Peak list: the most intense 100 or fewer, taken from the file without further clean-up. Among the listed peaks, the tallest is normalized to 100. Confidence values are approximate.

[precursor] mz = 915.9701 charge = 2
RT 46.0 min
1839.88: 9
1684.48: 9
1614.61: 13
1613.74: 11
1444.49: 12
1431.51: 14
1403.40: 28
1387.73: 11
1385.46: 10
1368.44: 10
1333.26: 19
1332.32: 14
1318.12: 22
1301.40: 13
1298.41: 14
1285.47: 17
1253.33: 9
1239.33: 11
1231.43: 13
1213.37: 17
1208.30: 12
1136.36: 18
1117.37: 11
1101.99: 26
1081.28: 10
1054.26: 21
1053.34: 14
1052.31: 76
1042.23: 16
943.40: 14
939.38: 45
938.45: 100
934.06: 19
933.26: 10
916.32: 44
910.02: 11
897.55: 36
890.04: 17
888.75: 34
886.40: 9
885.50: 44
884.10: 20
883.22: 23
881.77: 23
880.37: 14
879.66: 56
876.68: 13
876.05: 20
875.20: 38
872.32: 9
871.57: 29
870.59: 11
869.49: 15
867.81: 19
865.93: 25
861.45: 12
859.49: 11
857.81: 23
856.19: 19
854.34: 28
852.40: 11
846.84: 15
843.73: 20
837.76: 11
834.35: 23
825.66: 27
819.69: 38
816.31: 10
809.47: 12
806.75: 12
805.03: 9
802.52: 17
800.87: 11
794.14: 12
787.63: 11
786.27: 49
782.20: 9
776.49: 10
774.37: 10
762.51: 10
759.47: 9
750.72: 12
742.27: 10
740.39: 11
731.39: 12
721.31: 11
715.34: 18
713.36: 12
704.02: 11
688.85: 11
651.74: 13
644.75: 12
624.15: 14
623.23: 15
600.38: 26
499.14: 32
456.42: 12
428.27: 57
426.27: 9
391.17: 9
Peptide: LQASMTM[Oxidation]NPQLTAPIAK, probability 0.70 or LQASM[Oxidation]TMNPQLTAPIAK, probability 0.30
These differ only in where the modification sits.
Precursor neutral mass: 1829.926 Da
Ion assignments (first sequence):
m/z 428.27: y4
m/z 499.14: y5
m/z 600.38: y6 or y11++
m/z 713.36: y7
m/z 859.49: y16++
m/z 875.20: b8-H2O
m/z 876.05: b8-H2O 13C
m/z 938.45: y9
m/z 939.38: y9 13C
m/z 1052.31: y10
m/z 1053.34: y10 13C
m/z 1213.37: b11-H2O
m/z 1231.43: b11
m/z 1332.32: b12
m/z 1385.46: b13-H2O
m/z 1403.40: b13
m/z 1431.51: y13
m/z 1613.74: b15
m/z 1614.61: b15 13C

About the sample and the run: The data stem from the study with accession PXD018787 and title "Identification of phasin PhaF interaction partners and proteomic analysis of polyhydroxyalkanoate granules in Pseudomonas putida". Sampled organism(s): Pseudomonas putida KT2440. Recorded for this sample: strain: KT2440; material: PHA granules; medium: M63 nitrogen-limited minimal medium with 15 mM sodium octanoate; time: 24 hours; extract: glycerol gradient granule isolation. Digest: trypsin. Which instrument and fragmentation? LTQ Orbitrap Velos and CID. Fragment tolerance: 0.5 m/z.